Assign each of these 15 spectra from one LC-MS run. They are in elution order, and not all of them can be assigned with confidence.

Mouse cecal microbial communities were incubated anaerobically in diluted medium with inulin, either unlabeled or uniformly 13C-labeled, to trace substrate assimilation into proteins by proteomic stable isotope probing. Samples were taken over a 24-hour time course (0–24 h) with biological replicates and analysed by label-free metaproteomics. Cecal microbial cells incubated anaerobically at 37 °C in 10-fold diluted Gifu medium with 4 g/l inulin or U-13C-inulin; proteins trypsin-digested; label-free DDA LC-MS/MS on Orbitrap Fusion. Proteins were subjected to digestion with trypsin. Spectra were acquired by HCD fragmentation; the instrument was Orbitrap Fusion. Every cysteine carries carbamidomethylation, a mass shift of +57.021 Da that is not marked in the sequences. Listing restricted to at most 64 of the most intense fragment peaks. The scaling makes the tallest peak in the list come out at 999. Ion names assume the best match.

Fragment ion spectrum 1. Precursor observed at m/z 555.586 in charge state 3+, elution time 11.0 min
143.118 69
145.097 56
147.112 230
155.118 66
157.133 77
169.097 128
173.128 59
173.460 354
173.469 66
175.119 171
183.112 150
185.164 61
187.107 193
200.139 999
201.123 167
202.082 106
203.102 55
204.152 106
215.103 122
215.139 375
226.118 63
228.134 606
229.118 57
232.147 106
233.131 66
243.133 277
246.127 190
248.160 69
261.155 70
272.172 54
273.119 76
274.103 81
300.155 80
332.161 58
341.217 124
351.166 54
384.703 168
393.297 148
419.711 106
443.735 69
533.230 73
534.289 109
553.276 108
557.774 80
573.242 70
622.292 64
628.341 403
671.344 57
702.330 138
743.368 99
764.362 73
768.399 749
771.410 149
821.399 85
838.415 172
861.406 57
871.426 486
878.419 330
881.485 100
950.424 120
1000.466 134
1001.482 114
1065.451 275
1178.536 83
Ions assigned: 147.112 y1; 764.362 y6; 950.424 y8; 1065.451 y9; 533.230 y9^2; 1178.536 y10; 215.103 b2; 187.107 a2
Putative IDs:
#1 VDNSALN(deam)GEAEECKK	80%

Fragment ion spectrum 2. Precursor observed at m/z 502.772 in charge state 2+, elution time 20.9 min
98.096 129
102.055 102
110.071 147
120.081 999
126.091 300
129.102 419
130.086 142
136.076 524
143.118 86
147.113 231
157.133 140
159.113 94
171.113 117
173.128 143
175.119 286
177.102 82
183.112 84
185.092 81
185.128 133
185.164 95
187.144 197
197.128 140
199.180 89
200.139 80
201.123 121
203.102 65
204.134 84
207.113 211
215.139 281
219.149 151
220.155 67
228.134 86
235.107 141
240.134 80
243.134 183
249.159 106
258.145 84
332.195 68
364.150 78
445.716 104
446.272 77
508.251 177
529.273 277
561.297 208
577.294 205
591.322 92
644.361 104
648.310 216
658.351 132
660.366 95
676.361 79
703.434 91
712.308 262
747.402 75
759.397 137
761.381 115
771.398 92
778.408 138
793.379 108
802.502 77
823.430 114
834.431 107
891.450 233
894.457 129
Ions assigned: 175.119 y1; 446.272 y4; 561.297 y5; 658.351 y6; 759.397 y7; 243.134 b2; 215.139 a2; 102.055 E immonium
Putative IDs:
#1 IETPDGLTR selected as M+3	90%

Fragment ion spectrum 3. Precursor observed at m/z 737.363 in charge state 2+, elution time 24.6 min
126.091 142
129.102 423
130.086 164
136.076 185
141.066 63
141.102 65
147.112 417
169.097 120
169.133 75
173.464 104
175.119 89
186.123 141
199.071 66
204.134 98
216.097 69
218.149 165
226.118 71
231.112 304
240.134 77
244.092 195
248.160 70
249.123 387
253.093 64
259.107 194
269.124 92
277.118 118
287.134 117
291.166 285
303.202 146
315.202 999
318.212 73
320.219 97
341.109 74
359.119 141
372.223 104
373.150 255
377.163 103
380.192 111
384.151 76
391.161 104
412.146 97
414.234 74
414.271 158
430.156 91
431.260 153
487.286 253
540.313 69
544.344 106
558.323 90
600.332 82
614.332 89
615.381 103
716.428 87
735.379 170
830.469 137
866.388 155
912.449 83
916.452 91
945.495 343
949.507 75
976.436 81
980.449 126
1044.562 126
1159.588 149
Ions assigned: 147.112 y1; 303.202 y3; 431.260 y4; 544.344 y5; 615.381 y6; 716.428 y7; 830.469 y8; 945.495 y9; 1044.562 y10; 1159.588 y11; 244.092 b3; 430.156 b5; 129.102 y1-H2O; 130.086 y1-NH3; 414.234 y4-NH3; 412.146 b5-H2O; 216.097 a3; 269.124 internal-NTA-H2O; 287.134 internal-NTA; 359.119 internal-N(deam)GAD
Putative IDs:
#1 AN(deam)GADVDNTAIQGVK	98%

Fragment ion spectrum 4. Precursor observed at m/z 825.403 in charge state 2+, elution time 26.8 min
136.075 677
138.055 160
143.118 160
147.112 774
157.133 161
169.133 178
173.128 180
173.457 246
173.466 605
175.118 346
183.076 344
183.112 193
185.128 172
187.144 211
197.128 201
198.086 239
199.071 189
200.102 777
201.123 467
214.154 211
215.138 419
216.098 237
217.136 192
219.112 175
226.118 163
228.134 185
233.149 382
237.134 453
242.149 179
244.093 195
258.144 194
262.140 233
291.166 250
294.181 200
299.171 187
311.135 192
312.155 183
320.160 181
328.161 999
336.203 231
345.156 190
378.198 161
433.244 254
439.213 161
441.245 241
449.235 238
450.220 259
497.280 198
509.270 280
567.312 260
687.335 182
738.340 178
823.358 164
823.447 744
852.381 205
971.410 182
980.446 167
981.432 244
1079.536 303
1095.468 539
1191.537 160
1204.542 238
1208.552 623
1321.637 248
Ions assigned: 147.112 y1; 450.220 y4; 1079.536 y10; 439.213 b4; 971.410 b9; 258.144 y2-H2O; 217.136 a2
Putative IDs:
#1 MLGHESQGMLLSSEK selected as M+3	60%

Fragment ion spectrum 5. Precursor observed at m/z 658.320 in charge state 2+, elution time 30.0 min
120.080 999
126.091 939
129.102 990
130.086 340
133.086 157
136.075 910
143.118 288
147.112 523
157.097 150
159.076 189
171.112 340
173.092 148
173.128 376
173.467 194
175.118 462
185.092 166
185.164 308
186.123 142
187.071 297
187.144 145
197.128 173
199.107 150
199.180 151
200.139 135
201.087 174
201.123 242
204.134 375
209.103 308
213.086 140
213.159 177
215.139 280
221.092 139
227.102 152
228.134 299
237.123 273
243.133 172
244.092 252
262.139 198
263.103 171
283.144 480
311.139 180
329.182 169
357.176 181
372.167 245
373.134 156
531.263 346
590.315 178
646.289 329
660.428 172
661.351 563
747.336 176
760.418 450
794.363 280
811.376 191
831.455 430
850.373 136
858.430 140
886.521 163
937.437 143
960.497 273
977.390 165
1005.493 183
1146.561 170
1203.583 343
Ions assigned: 147.112 y1; 204.134 y2; 858.430 y8; 1005.493 y9; 311.139 b2; 129.102 y1-H2O; 130.086 y1-NH3; 186.123 y2-H2O; 283.144 a2; 120.080 F immonium; 136.075 Y immonium
Putative IDs:
#1 FYFHTTDVTGK	65%

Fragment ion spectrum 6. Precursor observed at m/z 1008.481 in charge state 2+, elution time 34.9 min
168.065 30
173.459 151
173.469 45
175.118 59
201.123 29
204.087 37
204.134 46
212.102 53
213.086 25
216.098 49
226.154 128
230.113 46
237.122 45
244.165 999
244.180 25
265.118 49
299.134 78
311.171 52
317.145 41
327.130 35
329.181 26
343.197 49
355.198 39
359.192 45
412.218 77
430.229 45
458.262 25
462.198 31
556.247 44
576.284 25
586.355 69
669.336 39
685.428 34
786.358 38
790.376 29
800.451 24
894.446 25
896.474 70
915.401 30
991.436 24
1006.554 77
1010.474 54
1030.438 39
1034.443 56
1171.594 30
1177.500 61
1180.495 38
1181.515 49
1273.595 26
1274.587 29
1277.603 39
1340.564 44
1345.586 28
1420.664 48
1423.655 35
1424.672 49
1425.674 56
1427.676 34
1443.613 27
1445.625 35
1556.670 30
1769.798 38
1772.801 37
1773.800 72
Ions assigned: 244.165 y2; 359.192 y3; 458.262 y4; 586.355 y5; 685.428 y6; 800.451 y7; 1273.595 y11; 1420.664 y12; 201.123 b2; 329.181 b3; 430.229 b4; 1769.798 b15; 226.154 y2-H2O; 311.171 b3-H2O; 412.218 b4-H2O; 212.102 internal-QT-H2O; 213.086 internal-DP; 216.098 internal-SQ; 230.113 internal-QT; 237.122 internal-TY-CO; 265.118 internal-TY; 299.134 internal-SQT-H2O; 317.145 internal-SQT; 343.197 internal-DVK
Putative IDs:
#1 ISQTYFDENDDVKVDPK selected as M+3	99%

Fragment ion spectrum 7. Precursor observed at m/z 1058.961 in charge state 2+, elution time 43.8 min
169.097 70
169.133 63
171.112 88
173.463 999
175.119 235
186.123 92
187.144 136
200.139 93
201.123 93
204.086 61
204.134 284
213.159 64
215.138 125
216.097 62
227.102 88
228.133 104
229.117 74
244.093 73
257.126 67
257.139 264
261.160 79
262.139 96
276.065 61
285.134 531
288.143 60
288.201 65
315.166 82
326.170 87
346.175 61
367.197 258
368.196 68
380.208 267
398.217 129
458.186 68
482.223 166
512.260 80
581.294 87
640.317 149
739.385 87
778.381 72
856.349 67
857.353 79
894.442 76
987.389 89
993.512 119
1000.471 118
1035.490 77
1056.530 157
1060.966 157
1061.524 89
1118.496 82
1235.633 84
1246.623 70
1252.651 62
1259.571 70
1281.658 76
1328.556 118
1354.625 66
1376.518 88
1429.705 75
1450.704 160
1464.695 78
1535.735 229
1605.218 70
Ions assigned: 204.134 y2; 367.197 y3; 482.223 y4; 581.294 y5; 856.349 y7; 987.389 y8; 1376.518 y11; 285.134 b2; 398.217 b3; 512.260 b4; 640.317 b5; 739.385 b6; 1000.471 b8; 1259.571 b10; 186.123 y2-H2O; 380.208 b3-H2O; 257.139 a2; 857.353 y7 M+1
Putative IDs:
#1 HFLNQVCTQMCDVDYGK selected as M+2	99%

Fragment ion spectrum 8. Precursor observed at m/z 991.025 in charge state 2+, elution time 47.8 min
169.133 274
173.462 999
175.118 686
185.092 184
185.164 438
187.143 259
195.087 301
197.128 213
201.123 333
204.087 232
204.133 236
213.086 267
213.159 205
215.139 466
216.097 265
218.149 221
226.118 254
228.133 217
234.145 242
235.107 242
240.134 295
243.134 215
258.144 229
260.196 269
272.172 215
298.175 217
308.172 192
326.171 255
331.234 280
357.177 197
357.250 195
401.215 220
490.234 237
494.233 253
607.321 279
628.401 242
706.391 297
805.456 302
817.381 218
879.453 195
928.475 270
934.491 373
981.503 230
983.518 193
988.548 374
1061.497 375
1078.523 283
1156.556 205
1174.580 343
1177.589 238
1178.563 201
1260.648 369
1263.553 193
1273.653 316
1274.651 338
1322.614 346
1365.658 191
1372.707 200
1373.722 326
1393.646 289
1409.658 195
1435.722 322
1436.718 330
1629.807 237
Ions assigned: 260.196 y2; 331.234 y3; 1061.497 y11; 1174.580 y12; 1273.653 y13; 1372.707 y14; 195.087 b2; 308.172 b3; 494.233 b5; 607.321 b6; 706.391 b7; 805.456 b8; 1156.556 y12-H2O; 1436.718 b15-H2O; 981.503 precursor-NH3^2; 228.133 internal-IGG; 357.177 internal-GIDA; 1274.651 y13 M+1
Putative IDs:
#1 HGIDALVVIGGDGSYHGALK selected as M+2	90%

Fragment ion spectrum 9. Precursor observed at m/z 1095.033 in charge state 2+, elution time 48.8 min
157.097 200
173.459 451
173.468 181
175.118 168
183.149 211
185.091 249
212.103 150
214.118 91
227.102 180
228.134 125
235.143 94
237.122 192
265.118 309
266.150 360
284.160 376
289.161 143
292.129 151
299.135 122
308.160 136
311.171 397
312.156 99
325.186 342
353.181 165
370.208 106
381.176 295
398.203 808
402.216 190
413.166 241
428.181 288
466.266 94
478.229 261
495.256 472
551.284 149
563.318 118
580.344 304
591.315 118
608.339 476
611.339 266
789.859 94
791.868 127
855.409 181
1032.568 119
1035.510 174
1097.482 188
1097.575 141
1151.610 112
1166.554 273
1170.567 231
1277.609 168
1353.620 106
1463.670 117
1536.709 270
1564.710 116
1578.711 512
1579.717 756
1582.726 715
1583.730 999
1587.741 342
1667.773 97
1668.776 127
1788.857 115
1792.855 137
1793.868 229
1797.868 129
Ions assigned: 611.339 y5; 855.409 y7; 1166.554 y10; 1578.711 y14; 789.859 y14^2; 1788.857 y16; 185.091 b2; 284.160 b3; 398.203 b4; 495.256 b5; 608.339 b6; 266.150 b3-H2O; 381.176 b4-NH3; 478.229 b5-NH3; 591.315 b6-NH3; 157.097 a2; 370.208 a4; 580.344 a6; 311.171 internal-PVN; 312.156 internal-PVD; 325.186 internal-NPI; 413.166 internal-PEGE; 1579.717 y14 M+1
Putative IDs:
#1 SPVNPIPEGEPVDEDYSTIK selected as M+3	90%

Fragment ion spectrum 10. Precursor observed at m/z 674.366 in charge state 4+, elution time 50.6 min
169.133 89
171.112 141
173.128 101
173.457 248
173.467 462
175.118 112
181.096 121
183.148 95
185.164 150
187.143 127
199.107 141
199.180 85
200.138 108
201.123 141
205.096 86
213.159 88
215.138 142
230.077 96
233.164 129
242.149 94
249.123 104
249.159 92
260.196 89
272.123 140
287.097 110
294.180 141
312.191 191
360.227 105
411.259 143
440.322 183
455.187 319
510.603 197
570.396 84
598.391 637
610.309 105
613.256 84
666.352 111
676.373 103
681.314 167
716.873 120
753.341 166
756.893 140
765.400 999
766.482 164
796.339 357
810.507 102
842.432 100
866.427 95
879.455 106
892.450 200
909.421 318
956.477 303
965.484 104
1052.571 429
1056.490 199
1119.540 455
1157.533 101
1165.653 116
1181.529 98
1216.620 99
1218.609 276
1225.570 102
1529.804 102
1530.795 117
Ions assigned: nothing assigned
Putative IDs: no peptide assigned

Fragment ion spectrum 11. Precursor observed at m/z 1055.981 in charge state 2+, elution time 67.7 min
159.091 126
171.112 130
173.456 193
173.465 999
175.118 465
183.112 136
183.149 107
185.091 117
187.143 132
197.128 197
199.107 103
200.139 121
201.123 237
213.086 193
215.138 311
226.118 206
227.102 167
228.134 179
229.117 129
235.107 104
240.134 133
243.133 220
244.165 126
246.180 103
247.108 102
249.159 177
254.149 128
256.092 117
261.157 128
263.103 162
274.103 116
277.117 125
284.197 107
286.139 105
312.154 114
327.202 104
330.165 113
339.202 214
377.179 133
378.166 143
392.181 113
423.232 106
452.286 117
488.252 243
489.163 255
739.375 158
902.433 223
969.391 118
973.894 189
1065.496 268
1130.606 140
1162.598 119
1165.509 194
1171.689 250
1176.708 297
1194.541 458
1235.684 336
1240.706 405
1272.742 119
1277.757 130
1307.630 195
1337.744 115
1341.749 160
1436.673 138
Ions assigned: 175.118 y1; 423.232 y3; 739.375 y6; 902.433 y7; 1065.496 y8; 1194.541 y9; 1307.630 y10; 1436.673 y11; 243.133 b2; 215.138 a2; 377.179 internal-TQF; 489.163 internal-PDM(ox)E
Putative IDs:
#1 EIAPDM(ox)EIEYYSTQFTR selected as M+2	99%

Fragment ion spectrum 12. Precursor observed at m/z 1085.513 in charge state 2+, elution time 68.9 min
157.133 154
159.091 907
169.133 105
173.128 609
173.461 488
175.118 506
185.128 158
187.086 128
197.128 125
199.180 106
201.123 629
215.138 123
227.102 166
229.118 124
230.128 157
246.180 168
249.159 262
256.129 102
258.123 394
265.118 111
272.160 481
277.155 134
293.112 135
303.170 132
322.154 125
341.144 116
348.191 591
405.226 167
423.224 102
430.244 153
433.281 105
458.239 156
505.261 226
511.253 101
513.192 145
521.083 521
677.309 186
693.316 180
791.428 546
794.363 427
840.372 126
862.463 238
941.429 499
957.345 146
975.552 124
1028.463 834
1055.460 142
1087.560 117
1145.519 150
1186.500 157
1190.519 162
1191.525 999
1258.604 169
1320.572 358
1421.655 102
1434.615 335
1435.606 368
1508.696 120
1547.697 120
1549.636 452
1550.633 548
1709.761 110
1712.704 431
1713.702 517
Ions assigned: 246.180 y2; 505.261 y5; 677.309 y7; 840.372 y8; 1055.460 y10; 1186.500 y11; 185.128 b2; 348.191 b3; 1547.697 b13; 157.133 a2
Putative IDs:
#1 IAYLYEDLMNTYGDSGDVK selected as M+3	90%

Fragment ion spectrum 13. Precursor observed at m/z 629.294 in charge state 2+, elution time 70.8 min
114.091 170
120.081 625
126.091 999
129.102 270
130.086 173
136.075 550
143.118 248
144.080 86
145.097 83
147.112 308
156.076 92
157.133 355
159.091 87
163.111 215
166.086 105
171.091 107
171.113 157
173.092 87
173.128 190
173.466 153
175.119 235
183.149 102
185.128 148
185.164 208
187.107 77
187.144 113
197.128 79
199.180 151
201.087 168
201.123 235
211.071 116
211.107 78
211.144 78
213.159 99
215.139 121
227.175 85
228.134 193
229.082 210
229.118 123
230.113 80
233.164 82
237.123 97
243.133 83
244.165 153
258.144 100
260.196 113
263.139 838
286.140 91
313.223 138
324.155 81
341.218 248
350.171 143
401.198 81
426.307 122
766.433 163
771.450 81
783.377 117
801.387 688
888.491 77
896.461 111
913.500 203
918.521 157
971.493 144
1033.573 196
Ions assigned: 166.086 y1; 263.139 y2; 350.171 y3; 171.113 b2; 143.118 a2; 286.140 internal-GLD; 120.081 F immonium; 136.075 Y immonium
Putative IDs:
#1 LGLDYVSCSPF	25%
#2 IGLDYVSCSPF	25%

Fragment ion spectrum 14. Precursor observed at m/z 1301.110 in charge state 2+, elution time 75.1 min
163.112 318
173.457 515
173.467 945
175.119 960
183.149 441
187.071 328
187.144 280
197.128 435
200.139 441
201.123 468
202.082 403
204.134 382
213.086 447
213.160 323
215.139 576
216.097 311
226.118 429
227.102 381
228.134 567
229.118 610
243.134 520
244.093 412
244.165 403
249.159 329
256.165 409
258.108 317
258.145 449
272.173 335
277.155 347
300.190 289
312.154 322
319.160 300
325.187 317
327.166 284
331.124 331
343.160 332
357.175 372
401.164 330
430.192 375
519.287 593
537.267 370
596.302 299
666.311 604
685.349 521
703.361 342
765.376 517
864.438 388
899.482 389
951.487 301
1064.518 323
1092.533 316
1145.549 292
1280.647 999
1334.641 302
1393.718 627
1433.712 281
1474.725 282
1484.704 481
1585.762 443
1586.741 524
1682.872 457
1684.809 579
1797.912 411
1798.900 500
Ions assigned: 175.119 y1; 519.287 y5; 951.487 y9; 1280.647 y12; 1393.718 y13; 202.082 b2; 331.124 b3; 430.192 b4
Putative IDs:
#1 NSEVEDDTTDVILESAVFDGTSVR selected as M+3	90%

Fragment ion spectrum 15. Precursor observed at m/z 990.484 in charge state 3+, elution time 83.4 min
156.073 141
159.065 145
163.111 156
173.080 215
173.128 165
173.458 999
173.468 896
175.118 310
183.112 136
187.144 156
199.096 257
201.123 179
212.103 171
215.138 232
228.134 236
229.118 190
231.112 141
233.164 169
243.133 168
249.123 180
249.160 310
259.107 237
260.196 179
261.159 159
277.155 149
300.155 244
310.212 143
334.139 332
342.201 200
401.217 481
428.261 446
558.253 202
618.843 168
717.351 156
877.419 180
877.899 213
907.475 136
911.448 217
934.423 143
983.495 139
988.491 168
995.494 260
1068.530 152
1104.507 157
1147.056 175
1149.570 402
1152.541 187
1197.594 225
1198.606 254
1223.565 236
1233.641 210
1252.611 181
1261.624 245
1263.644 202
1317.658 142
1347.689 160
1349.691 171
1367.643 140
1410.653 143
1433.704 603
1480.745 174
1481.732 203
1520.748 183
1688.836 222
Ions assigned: 175.118 y1; 428.261 y4; 1480.745 y13; 1688.836 y15; 1147.056 y21^2; 334.139 b3; 1252.611 y23-NH3^2; 259.107 b2-H2O; 558.253 b5-H2O; 249.123 a2; 300.155 internal-GIE; 342.201 internal-IEV
Putative IDs:
#1 EFGIEVGTMTTIHAYTSTQMLLDGPVR selected as M+2	55%
#2 EFGIEVGTMTTIHAYTSTQ(deam)MLLDGPVR selected as M+1	15%